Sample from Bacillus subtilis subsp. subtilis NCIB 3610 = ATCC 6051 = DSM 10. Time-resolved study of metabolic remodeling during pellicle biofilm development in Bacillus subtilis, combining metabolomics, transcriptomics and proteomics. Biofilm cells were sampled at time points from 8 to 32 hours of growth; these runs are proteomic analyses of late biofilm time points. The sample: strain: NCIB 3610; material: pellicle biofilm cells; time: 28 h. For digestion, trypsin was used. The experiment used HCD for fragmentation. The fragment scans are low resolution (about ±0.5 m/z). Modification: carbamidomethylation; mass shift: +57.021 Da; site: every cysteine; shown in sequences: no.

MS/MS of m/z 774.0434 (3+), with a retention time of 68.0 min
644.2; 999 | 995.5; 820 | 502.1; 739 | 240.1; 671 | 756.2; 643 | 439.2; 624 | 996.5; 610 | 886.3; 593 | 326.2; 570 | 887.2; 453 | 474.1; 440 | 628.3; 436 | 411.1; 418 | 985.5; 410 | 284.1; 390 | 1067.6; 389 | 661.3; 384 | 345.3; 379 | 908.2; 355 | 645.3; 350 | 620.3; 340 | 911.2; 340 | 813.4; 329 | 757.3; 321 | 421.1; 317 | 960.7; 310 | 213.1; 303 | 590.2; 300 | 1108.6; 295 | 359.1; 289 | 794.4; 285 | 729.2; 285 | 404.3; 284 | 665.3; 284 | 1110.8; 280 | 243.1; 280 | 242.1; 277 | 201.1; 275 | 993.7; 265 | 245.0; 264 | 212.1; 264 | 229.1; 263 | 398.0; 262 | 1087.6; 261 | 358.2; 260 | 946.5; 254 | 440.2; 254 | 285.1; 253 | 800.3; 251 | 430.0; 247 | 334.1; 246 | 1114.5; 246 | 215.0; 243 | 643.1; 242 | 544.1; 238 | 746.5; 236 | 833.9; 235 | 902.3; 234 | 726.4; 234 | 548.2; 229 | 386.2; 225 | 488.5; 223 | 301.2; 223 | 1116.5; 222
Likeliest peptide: [Gln->pyro-Glu]-QQFDYNEDAIQVLEGLEAVR
Certainty: 90%
Precursor error: +2.8 ppm | Matched intensity: 26% | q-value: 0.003 | Species: Bacillus subtilis | Neutral mass: 2319.108 Da | Order not fixed by the main ion series: Q1-Q2, F3-D4, N6-E7, D8-Q11, L13-E14, G15-L16, A18-R20
Peak annotations:
a2+: 212.1
b2+: 240.1
y3+: 345.3
a3+: 359.1
y4+: 474.1
b4+: 502.1
y6+: 644.2
y6+ isotope: 645.3
b5+: 665.3
y8+: 886.3
b7+: 908.2
y9+: 985.5